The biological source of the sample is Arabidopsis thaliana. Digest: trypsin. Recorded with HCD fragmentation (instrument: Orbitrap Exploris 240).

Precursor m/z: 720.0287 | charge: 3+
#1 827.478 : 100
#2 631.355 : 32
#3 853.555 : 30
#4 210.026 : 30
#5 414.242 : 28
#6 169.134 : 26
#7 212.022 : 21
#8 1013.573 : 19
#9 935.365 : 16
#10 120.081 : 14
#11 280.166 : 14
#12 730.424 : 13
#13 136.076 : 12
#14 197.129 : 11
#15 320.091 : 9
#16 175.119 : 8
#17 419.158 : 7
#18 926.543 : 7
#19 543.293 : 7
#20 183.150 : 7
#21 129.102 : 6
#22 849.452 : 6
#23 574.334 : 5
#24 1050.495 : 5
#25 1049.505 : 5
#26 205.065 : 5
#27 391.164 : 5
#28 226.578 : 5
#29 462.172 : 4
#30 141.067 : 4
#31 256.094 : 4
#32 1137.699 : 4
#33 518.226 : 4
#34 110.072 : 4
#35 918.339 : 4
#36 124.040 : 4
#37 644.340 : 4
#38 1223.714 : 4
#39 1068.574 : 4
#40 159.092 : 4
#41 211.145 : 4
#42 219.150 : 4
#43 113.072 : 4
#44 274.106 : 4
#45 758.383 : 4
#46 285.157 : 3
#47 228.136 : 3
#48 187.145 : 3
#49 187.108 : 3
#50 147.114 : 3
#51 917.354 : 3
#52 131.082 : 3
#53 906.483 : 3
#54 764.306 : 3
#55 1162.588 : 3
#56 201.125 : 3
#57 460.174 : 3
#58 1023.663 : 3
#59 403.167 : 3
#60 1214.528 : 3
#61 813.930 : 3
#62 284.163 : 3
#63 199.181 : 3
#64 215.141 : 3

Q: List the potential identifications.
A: GM(+15.99)DVVDMGNPLSVPVGGATLGR [0.99]

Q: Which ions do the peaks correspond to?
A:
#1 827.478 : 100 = y9
#2 631.355 : 32 = y7
#3 853.555 : 30 = n/a
#4 210.026 : 30 = n/a
#5 414.242 : 28 = y9^2
#6 169.134 : 26 = int VP-28
#7 212.022 : 21 = n/a
#8 1013.573 : 19 = y11
#9 935.365 : 16 = b9
#10 120.081 : 14 = n/a
#11 280.166 : 14 = n/a
#12 730.424 : 13 = y8
#13 136.076 : 12 = n/a
#14 197.129 : 11 = int VP
#15 320.091 : 9 = b3
#16 175.119 : 8 = y1
#17 419.158 : 7 = b4
#18 926.543 : 7 = y10
#19 543.293 : 7 = n/a
#20 183.150 : 7 = int PL-28
#21 129.102 : 6 = n/a
#22 849.452 : 6 = n/a
#23 574.334 : 5 = y6
#24 1050.495 : 5 = n/a
#25 1049.505 : 5 = n/a
#26 205.065 : 5 = b2
#27 391.164 : 5 = a4
#28 226.578 : 5 = n/a
#29 462.172 : 4 = n/a
#30 141.067 : 4 = b2-64
#31 256.094 : 4 = b3-64
#32 1137.699 : 4 = n/a
#33 518.226 : 4 = b5
#34 110.072 : 4 = n/a
#35 918.339 : 4 = b9-17
#36 124.040 : 4 = n/a
#37 644.340 : 4 = n/a
#38 1223.714 : 4 = y13
#39 1068.574 : 4 = n/a
#40 159.092 : 4 = n/a
#41 211.145 : 4 = int PL
#42 219.150 : 4 = n/a
#43 113.072 : 4 = n/a
#44 274.106 : 4 = n/a
#45 758.383 : 4 = n/a
#46 285.157 : 3 = int VGGA
#47 228.136 : 3 = n/a
#48 187.145 : 3 = int TL-28
#49 187.108 : 3 = int SV
#50 147.114 : 3 = n/a
#51 917.354 : 3 = b9-18
#52 131.082 : 3 = n/a
#53 906.483 : 3 = n/a
#54 764.306 : 3 = b7
#55 1162.588 : 3 = n/a
#56 201.125 : 3 = int LS
#57 460.174 : 3 = n/a
#58 1023.663 : 3 = n/a
#59 403.167 : 3 = int VDMG
#60 1214.528 : 3 = b12-18
#61 813.930 : 3 = n/a
#62 284.163 : 3 = int SVP
#63 199.181 : 3 = n/a
#64 215.141 : 3 = int TL
Apparently also in the isolation window: GTDALAAALAHLSGFSQPPSSR (3+, m/z 718.71): 274.11 [b3] | 543.29 [y5] | 758.38 [y7] | 1049.51 [y10] | 1162.59 [y11]